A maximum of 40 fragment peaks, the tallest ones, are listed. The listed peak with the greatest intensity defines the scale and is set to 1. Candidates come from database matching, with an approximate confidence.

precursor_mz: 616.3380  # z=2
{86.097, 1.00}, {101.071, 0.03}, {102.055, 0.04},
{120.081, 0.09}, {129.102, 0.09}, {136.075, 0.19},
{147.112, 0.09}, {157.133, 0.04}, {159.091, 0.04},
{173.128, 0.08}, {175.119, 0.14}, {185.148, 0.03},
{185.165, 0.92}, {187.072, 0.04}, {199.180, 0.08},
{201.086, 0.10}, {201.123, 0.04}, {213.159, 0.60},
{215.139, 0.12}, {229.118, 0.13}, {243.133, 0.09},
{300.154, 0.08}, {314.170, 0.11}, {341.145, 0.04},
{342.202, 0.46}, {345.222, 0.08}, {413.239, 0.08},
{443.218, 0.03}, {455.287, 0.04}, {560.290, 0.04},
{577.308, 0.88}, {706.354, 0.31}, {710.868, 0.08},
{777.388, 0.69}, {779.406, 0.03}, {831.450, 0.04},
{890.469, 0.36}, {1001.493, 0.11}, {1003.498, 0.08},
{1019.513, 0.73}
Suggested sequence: IVELAEPSAFR
How sure: 99%
Close rivals: none close
Mods: none
Calculated monoisotopic mass: 1230.6608 Da
Error: +0.5 ppm
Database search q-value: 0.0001
Organism: Nezara viridula
What each peak is: 86.097 = imm(L/I); 102.055 = imm(E); 120.081 = imm(F); 175.119 = y1; 185.165 = a2; 201.086 = int. AE; 201.123 = int. VE-CO; 213.159 = b2; 215.139 = int. EL-CO; 229.118 = int. VE; 243.133 = int. EL; 314.170 = int. ELA; 342.202 = b3; 413.239 = int. VELA; 455.287 = b4; 577.308 = y5; 706.354 = y6; 777.388 = y7; 890.469 = y8; 1019.513 = y9

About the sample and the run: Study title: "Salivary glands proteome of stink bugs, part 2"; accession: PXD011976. Origin (species): Nezara viridula. Sample details: material: salivary glands; sex and stage: mature female; extract: soluble protein extract, trypsin digest. The proteins were cleaved with trypsin. Source instrument: Q Exactive Plus.